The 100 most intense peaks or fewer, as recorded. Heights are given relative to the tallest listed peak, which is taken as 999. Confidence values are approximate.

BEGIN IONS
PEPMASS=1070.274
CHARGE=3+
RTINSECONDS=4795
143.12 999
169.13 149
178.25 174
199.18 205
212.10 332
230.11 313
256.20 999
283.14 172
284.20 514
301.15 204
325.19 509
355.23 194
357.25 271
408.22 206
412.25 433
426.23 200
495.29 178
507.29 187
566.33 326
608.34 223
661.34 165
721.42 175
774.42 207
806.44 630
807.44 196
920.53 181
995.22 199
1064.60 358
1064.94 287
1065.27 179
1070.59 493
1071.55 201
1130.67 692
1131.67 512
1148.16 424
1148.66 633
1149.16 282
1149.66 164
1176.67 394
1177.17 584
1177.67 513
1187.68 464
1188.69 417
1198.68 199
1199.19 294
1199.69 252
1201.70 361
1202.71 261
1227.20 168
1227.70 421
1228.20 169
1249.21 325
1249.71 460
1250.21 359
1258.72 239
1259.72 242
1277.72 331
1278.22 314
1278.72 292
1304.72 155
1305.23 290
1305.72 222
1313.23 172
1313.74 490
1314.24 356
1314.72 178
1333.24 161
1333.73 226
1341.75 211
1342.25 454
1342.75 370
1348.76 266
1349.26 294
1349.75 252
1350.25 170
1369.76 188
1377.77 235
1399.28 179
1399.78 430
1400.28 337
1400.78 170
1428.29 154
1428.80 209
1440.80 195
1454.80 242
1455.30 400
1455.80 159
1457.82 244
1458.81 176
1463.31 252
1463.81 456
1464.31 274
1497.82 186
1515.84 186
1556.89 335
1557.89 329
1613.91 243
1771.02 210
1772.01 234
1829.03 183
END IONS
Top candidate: (cam)-IIQTAQTTPVQTVTIVQQAPLGQHQLPIK (prob. 0.55)
Peaks accounted for:
y3: 357.25
y8: 920.53
y10: 1130.67
y11: 1201.70
y13: 1457.82
y14: 1556.89
y16: 1771.02
y21²⁺: 1148.16
y22²⁺: 1198.68
y23²⁺: 1249.21
y24²⁺: 1313.23
y25²⁺: 1348.76
y26²⁺: 1399.28
y27²⁺: 1463.31
b2: 284.20
b3: 412.25
y13-NH3: 1440.80
y24-NH3²⁺: 1304.72
y27-NH3²⁺: 1454.80
b4-H2O: 495.29
b5-H2O: 566.33
a1: 143.12
a2: 256.20
prec-NH3³⁺: 1064.60
internal-QT-H2O: 212.10
internal-QT: 230.11
internal-QTA-H2O: 283.14
internal-QTA: 301.15
internal-PVQ: 325.19
internal-TPVQ: 426.23
internal-PLGQHQ: 661.34
prec-NH3³⁺ 13C: 1064.94
prec-NH3³⁺ 13C2: 1065.27
y10 13C: 1131.67
y21²⁺ 13C: 1148.66
y21²⁺ 13C2: 1149.16
y21²⁺ 13C3: 1149.66
y22²⁺ 13C: 1199.19
y22²⁺ 13C2: 1199.69
y11 13C: 1202.71
y23²⁺ 13C: 1249.71
y23²⁺ 13C2: 1250.21
y24-NH3²⁺ 13C: 1305.23
y24-NH3²⁺ 13C2: 1305.72
y24²⁺ 13C: 1313.74
y24²⁺ 13C2: 1314.24
y25²⁺ 13C: 1349.26
y25²⁺ 13C2: 1349.75
y25²⁺ 13C3: 1350.25
y26²⁺ 13C: 1399.78
y26²⁺ 13C2: 1400.28
y26²⁺ 13C3: 1400.78
y27-NH3²⁺ 13C: 1455.30
y27-NH3²⁺ 13C2: 1455.80
y13 13C: 1458.81
y27²⁺ 13C: 1463.81
y27²⁺ 13C2: 1464.31
y14 13C: 1557.89
y16 13C: 1772.01

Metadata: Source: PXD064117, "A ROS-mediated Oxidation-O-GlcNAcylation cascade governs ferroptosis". Taxon: Homo sapiens. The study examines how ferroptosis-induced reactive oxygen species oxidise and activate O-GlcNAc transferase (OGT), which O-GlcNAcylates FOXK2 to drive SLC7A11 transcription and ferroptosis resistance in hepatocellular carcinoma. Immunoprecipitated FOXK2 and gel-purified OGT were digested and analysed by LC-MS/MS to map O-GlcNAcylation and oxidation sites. Sample details: material: immunoprecipitated FOXK2 protein; extract: FOXK2 immunoprecipitation, S-Trap digest. Enzyme used for proteolysis: trypsin. MS instrument: Orbitrap Fusion Lumos | fragmentation: HCD.